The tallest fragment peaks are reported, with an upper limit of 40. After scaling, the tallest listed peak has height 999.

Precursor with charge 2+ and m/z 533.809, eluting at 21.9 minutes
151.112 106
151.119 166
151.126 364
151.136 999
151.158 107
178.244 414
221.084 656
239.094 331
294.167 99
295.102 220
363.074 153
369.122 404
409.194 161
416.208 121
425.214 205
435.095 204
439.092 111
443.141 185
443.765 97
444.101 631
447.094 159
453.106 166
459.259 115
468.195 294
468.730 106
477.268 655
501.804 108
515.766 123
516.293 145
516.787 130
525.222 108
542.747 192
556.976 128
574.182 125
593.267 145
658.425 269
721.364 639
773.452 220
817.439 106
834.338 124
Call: HRDGRVITL (70%)
Neutral mass: 1065.603 Da
Peak annotations:
m/z 294.167: b2
m/z 409.194: b3
m/z 459.259: b8-H2O²⁺
m/z 658.425: y6
m/z 773.452: y7
m/z 817.439: b7-NH3

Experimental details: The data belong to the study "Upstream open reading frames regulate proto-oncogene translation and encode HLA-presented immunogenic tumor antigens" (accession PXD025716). The sample derives from Homo sapiens. Take into account that no protease digestion was applied to these peptides. Fragmentation by CID.